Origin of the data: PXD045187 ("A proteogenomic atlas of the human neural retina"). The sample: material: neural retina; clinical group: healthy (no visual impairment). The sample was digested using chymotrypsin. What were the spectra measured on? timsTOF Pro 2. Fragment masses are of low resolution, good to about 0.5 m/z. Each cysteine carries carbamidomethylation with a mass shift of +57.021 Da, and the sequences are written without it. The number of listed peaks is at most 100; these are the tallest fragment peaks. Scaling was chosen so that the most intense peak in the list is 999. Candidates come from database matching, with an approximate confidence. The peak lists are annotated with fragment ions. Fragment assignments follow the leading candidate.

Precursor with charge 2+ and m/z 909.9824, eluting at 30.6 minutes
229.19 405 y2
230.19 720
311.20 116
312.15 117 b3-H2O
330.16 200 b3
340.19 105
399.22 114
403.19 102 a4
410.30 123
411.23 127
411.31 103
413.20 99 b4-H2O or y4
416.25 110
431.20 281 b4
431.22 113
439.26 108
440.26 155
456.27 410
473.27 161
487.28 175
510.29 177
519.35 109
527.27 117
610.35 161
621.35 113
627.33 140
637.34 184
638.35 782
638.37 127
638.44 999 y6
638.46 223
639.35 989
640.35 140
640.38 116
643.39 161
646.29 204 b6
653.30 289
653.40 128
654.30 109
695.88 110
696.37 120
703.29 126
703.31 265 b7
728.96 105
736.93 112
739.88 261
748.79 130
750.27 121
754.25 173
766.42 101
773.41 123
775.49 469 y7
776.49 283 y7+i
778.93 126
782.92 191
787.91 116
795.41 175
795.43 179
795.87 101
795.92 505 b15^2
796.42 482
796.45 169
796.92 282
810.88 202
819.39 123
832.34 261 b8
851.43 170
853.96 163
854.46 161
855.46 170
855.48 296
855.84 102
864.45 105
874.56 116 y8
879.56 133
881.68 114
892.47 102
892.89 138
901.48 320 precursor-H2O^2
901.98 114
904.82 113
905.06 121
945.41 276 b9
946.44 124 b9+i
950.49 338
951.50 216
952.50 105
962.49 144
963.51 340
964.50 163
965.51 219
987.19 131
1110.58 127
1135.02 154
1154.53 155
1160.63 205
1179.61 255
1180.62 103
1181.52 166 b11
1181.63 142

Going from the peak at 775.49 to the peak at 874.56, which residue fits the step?
Spacing 99.07 -> valine (V), residue mass 99.07.

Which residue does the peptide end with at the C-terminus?
L/I = leucine or isoleucine.

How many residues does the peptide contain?
17 residues.

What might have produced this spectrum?
[Acetyl]-ATDTSQGELVHPKALPL - 99%

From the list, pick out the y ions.
y2, y6, y7 and y8.

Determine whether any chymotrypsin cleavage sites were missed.
Number missed: 1, directly after L9.